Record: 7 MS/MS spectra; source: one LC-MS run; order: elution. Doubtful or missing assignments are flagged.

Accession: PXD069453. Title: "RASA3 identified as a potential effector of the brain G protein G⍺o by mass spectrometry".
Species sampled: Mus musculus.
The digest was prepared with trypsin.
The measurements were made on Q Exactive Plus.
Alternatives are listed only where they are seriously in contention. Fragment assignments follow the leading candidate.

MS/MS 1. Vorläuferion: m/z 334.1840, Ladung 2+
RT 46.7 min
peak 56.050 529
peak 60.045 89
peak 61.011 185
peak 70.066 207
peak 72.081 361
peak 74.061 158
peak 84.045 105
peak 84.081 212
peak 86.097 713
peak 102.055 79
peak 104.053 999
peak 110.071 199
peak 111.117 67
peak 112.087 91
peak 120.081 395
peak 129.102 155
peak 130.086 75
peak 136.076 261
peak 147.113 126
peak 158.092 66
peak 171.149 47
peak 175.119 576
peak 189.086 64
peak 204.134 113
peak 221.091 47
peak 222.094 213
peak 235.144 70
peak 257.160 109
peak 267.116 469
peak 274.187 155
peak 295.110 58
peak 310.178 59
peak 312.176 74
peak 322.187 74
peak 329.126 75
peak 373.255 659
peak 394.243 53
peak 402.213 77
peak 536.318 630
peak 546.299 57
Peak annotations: nothing assigned
Leading candidate: no peptide assigned
Observed mass: 666.353 Da

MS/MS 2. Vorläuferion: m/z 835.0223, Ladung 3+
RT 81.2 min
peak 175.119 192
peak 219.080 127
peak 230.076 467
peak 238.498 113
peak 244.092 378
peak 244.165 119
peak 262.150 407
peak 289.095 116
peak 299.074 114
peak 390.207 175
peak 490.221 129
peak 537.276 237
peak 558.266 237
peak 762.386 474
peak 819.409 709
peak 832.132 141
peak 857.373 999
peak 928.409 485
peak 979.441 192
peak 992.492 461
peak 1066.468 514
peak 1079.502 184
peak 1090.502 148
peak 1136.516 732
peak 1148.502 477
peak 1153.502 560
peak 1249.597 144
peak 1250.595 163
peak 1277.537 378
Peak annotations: nothing assigned
Leading candidate: no confident match
Observed mass: 2502.045 Da

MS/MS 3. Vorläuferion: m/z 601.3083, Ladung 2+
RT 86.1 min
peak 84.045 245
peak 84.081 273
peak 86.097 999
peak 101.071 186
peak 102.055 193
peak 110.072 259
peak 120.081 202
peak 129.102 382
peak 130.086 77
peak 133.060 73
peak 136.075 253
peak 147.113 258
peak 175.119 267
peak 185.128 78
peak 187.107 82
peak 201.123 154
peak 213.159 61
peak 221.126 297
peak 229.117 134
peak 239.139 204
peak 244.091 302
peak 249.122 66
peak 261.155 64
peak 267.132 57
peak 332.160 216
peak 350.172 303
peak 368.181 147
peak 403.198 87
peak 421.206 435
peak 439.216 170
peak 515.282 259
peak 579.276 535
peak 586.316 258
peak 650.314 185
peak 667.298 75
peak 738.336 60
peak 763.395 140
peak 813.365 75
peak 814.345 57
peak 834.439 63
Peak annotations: nothing assigned
Leading candidate: unassigned
Observed mass: 1200.602 Da

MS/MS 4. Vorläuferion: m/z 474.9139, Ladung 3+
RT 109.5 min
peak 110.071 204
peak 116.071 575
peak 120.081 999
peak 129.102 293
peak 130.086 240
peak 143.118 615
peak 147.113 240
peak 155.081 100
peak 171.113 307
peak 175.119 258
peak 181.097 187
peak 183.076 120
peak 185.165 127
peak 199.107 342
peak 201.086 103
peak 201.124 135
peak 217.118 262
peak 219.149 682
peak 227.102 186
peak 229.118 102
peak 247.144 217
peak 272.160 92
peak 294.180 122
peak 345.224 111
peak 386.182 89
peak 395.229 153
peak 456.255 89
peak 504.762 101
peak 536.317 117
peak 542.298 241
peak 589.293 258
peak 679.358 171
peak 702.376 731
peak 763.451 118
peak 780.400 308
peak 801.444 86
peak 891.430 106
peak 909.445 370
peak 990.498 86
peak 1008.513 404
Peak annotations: nothing assigned
Leading candidate: no reliable match
Observed mass: 1421.720 Da

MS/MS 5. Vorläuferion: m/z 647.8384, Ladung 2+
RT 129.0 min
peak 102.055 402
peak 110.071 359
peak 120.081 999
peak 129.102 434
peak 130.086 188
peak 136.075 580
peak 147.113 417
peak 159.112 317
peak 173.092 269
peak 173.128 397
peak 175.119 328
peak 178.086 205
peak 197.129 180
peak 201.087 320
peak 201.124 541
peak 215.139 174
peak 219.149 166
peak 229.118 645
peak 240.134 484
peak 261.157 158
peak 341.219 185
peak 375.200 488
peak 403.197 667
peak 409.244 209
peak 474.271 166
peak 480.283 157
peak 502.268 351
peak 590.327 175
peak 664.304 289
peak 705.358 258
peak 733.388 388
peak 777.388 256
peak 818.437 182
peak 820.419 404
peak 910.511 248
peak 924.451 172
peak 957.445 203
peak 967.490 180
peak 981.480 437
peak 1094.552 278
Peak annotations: 175.12 = y1; 1094.55 = y9; 201.12 = b2; 590.33 = b5; 705.36 = b6; 818.44 = b7; 173.13 = a2; 102.06 = immonium E; 120.08 = immonium F
Leading candidate: SLEFLDLSTNR
Estimated probability: 60%
Observed mass: 1293.662 Da

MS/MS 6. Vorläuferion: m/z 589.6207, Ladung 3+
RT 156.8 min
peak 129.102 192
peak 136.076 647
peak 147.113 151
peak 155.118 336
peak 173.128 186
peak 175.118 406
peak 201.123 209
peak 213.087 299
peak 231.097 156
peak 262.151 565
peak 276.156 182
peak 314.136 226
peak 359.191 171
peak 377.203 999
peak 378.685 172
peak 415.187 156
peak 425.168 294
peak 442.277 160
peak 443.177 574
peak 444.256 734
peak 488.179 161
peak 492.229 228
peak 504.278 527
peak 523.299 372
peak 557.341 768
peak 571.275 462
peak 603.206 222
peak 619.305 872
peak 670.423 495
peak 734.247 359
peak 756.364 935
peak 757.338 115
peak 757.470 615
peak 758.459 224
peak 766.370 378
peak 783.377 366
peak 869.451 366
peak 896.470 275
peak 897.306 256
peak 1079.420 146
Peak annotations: nothing assigned
Leading candidate: no reliable match
Observed mass: 1765.840 Da

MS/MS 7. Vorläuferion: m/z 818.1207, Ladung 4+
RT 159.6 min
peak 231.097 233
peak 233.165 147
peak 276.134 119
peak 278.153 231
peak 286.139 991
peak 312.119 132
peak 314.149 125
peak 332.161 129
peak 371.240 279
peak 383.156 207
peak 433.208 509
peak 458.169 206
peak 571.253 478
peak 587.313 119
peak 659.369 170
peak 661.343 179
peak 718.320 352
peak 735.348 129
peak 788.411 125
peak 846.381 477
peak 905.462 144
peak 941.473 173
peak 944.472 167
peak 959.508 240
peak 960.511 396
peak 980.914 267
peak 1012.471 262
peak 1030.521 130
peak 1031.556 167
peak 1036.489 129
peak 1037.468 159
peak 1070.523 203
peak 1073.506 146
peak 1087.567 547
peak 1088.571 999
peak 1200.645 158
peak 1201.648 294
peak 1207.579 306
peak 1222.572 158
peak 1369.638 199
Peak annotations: nothing assigned
Leading candidate: not identified
Observed mass: 3268.454 Da